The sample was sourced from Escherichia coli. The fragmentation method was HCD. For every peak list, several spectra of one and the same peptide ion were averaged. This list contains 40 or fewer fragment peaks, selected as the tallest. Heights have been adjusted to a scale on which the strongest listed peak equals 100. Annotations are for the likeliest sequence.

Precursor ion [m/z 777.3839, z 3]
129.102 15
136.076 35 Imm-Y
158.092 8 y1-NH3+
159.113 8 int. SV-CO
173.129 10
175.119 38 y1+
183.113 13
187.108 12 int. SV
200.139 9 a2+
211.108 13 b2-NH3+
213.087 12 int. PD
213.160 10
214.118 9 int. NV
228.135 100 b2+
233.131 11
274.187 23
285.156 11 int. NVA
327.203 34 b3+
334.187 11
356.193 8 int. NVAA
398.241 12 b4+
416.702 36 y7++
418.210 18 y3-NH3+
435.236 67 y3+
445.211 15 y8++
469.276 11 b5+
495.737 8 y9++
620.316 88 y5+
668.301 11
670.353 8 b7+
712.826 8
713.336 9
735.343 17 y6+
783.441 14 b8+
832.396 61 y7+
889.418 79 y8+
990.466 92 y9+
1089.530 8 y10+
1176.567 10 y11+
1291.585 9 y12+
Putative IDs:
* LNVAASNLANADSVTGPDGQPYR (99%)
PTMs: none
Explained intensity: 88%
Protein's organism: Escherichia coli
Order not shown by the fragments: L1-N2, S6-N7, A9-A11, G19-Q20, P21-Y22